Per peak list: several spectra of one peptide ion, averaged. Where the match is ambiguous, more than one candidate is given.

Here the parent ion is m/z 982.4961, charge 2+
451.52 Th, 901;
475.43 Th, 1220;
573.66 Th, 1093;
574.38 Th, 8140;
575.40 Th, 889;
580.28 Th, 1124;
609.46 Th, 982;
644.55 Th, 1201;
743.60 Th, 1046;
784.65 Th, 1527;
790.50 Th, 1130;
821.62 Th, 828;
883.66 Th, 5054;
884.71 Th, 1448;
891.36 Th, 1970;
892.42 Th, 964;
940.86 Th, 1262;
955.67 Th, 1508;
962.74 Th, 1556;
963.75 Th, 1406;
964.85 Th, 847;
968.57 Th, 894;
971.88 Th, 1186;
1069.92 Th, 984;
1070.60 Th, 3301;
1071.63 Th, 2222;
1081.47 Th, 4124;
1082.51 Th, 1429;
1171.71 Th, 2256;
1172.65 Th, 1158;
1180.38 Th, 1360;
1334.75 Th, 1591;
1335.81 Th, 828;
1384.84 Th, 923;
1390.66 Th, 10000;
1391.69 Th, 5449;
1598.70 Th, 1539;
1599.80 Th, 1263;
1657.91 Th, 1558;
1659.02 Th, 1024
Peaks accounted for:
| m/z | ion |
|---|---|
| 580.28 | y4 |
| 1081.47 | y9 |
| 1180.38 | y10 +V |
| 1390.66 | y12 +PL |
| 475.43 | b2 +(+304.21)-GL |
| 574.38 | b3 +V |
| 784.65 | b5 +PL |
| 883.66 | b6 +V |
| 940.86 | b7 +G |
| 1384.84 | b11 |
| 1657.91 | b13 +SW |
| 575.40 | b3 iso1 |
| 884.71 | b6 iso1 |
| 1082.51 | y9 iso1 |
| 1391.69 | y12 iso1 |
| 1659.02 | b13 iso1 |
Match: (+304.21)-GLVPLVGSNNESWC(+57.02)Q
Assignment confidence: almost certain, 99%
Share of listed intensity explained: 59%; Cleavages seen: 7 of 14; Protein: Fructose-bisphosphate aldolase 2, chloroplastic (FBA2, Q944G9); Position in protein: 150-164; Organism: Arabidopsis thaliana

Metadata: Organism: Arabidopsis thaliana. Fragmentation was done with CID. Fragments were measured at unit resolution, so match them within 0.5 m/z.